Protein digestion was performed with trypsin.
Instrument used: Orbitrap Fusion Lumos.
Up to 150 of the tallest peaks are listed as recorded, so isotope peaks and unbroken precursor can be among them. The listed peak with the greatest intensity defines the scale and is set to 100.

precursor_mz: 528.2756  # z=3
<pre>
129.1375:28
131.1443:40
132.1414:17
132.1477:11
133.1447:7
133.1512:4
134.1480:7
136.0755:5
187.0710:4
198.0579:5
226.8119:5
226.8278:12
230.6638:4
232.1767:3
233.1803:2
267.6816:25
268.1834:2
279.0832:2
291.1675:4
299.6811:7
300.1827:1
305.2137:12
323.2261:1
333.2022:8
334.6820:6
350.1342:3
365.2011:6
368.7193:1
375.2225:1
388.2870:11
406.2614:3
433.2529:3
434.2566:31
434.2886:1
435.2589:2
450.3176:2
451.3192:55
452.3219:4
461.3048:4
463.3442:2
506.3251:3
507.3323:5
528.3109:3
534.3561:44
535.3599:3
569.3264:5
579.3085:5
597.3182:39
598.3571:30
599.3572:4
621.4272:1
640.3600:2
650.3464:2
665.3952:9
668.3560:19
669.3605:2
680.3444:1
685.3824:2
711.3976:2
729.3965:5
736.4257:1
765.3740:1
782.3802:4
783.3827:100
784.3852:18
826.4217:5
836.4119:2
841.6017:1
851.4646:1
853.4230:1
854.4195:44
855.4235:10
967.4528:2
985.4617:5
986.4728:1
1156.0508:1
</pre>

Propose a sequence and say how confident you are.
1) (tmtpro)-EYADAMM(ox)K(tmtpro) (high)

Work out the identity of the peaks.
451.32 -> y1, 598.36 -> y2, 299.68 -> y2++, 729.40 -> y3, 365.20 -> y3++, 434.26 -> b1, 597.32 -> b2, 668.36 -> b3, 783.38 -> b4, 854.42 -> b5, 985.46 -> b6, 434.29 -> y1-NH3, 534.36 -> y2-CH4SO, 267.68 -> y2-CH4SO++, 291.17 -> y2-NH3++, 665.40 -> y3-CH4SO, 333.20 -> y3-CH4SO++, 851.46 -> y5-CH4SO, 579.31 -> b2-H2O, 650.35 -> b3-H2O, 765.37 -> b4-H2O, 836.41 -> b5-H2O, 967.45 -> b6-H2O, 406.26 -> a1, 569.33 -> a2, 640.36 -> a3, 826.42 -> a5, 187.07 -> int. AD, 279.08 -> int. MM(ox), 350.13 -> int. YAD, 136.08 -> imm Y, 305.21 -> whole tag, 129.14 -> tag reporter, 131.14 -> tag reporter, 132.14 -> tag reporter, 132.15 -> tag reporter, 133.14 -> tag reporter, 133.15 -> tag reporter, 134.15 -> tag reporter, 268.18 -> y2-CH4SO++ isotope, 300.18 -> y2++ isotope, 435.26 -> b1 isotope, 452.32 -> y1 isotope, 535.36 -> y2-CH4SO isotope, 599.36 -> y2 isotope, 669.36 -> b3 isotope, 784.39 -> b4 isotope, 855.42 -> b5 isotope, 986.47 -> b6 isotope